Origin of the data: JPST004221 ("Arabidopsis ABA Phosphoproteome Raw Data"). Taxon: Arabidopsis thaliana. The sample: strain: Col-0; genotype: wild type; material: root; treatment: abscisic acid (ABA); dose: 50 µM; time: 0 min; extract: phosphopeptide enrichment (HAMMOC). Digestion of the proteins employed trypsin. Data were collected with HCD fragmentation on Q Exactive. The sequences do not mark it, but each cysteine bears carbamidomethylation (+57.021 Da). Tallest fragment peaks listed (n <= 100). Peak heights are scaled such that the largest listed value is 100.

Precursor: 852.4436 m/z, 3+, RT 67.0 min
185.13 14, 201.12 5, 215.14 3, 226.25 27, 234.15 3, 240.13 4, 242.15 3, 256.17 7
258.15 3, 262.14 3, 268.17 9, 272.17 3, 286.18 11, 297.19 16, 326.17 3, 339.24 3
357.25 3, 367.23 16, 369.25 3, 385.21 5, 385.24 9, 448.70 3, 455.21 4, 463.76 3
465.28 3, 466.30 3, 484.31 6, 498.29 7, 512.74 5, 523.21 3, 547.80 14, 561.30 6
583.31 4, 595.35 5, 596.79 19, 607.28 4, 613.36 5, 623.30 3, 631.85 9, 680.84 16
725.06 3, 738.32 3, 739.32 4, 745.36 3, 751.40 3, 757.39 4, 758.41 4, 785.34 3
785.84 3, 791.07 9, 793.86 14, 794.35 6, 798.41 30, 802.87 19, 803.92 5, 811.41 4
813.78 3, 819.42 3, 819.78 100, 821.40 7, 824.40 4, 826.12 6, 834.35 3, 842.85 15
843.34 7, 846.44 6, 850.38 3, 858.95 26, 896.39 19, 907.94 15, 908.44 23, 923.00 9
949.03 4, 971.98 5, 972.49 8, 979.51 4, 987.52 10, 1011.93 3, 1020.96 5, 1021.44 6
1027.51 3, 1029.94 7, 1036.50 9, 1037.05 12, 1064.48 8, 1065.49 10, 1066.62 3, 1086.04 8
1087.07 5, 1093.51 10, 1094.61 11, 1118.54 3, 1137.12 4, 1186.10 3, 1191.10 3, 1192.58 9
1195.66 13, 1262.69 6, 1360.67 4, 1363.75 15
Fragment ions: 819.78 prec-H3PO4^3 | 798.41 y8-H3PO4 | 858.95 y17-H3PO4^2 | 908.44 y17^2 13C | 596.79 y11^2 | 896.39 y8 | 680.84 y13^2 | 297.19 internal-PAK | 367.23 b4-H2O | 907.94 y17^2 | 1363.75 b13 | 185.13 b2 | 547.80 y11-H3PO4^2 | 1195.66 b11 | 1037.05 y20-H3PO4^2 | 286.18 b3 | 1094.61 y11-H3PO4 | 987.52 y19-H3PO4^2 | 1036.50 y19^2 | 791.07 y22^3 | 268.17 b3-H2O | 385.24 b4 | 631.85 y13-H3PO4^2 | 1192.58 y11 | 923.00 y18-H3PO4^2 | 972.49 y18^2 13C | 1086.04 y20^2 | 484.31 b5 | 1262.69 y13-H3PO4 | 561.30 y5 | 846.44 prec-H2O^3 | 971.98 y18^2 | 595.35 b6-H2O | 613.36 b6 | 201.12 internal-TV | 512.74 y9^2 | 757.39 y21^3 | 1360.67 y13 | 1137.12 y22-H3PO4^2 | 455.21 internal-PVEE | 949.03 b19-H3PO4^2 | 240.13 internal-APA | 1191.10 b23^2 | 465.28 internal-PAPAK | 623.30 y12-H2O^2 | 466.30 b5-H2O | 745.36 y14^2 | 1027.51 y19-H2O^2 | 1186.10 y22^2 | 463.76 y9-H3PO4^2 | 326.17 internal-PVE | 448.70 y8^2 | 258.15 internal-EK | 215.14 internal-LT | 1066.62 b10 | 357.25 a4
Rank 1: ALTVVEKPVEEPAPAKPAS(ph)ASLDR - highly likely
Modifications: phosphorylation on S19; Elemental formula: C109H184N29O39P; Calculated mass: 2554.3044 Da; Cleavages seen: 13 of 23; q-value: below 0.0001; Observed mass: 2554.309 Da; Order not fixed by the main ion series: A1-L2, P8-E10, P12-A13, P14-A15, P17-S19, A20-D23